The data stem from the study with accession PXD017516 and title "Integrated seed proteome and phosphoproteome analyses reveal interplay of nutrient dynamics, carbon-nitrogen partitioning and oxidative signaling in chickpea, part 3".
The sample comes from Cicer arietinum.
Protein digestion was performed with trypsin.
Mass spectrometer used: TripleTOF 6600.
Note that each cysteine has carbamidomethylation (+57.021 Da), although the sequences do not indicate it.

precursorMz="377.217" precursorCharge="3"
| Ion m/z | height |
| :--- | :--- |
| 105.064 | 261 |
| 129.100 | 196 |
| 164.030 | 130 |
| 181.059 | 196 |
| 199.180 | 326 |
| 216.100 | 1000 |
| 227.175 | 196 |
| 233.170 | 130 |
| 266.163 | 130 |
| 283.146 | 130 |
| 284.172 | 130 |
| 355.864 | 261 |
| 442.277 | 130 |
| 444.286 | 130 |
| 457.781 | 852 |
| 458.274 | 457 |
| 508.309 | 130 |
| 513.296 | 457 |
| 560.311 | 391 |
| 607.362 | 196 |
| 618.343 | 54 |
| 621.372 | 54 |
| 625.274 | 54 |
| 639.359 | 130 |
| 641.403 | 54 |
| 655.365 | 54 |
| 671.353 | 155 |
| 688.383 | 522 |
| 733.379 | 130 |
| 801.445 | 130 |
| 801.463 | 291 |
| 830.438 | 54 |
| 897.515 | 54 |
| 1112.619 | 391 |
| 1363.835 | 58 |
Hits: {"SQLLQYIHK": "99%"}
Formula: C52H84N14O14
Calculated monoisotopic mass: 1128.6291 Da
Matched intensity: 58%
Cleavages seen: 6 of 8
Protein's organism: Cicer arietinum
Matched peaks: 216.10 is b(2), 457.78 is y(7)++, 688.38 is y(5), 513.30 is y(8)-NH3++, 560.31 is y(4), 199.18 is internal-LL-CO, 801.46 is y(6), 227.18 is internal-LL, 671.35 is y(5)-NH3, 266.16 is y(2)-H2O, 284.17 is y(2), 733.38 is b(6), 897.52 is y(7)-NH3